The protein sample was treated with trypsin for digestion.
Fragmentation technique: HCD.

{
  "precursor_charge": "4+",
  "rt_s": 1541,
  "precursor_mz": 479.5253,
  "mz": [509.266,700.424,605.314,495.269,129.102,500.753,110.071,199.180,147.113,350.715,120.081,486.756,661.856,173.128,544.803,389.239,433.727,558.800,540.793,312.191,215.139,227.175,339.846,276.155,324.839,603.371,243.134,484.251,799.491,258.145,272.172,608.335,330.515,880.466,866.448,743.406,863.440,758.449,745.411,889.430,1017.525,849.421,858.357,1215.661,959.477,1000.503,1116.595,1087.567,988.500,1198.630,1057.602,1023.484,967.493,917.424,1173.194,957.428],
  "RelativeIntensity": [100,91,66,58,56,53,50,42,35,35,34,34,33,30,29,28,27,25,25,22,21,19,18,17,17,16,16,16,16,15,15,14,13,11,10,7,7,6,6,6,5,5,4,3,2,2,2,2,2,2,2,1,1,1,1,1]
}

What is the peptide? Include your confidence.
KKFGQYAGHVVPTILEK
Estimated probability: 99%

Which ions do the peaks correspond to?
y1 at 147.113 | y2 at 276.155 | y3 at 389.239 | y5 at 603.371 | y6 at 700.424 | y6++ at 350.715 | y7 at 799.491 | b2++ at 129.102 | b8 at 880.466 | b9 at 1017.525 | b9++ at 509.266 | b9+++ at 339.846 | b10 at 1116.595 | b10++ at 558.800 | b11 at 1215.661 | b11++ at 608.335 | y2-H2O at 258.145 | b8-NH3 at 863.440 | b9-NH3 at 1000.503 | b9-NH3++ at 500.753 | b11-NH3 at 1198.630 | internal IL-CO at 199.180 | internal TI at 215.139 | internal IL at 227.175 | internal LE at 243.134 | internal PTI at 312.191 | Imm-H at 110.071 | Imm-F at 120.081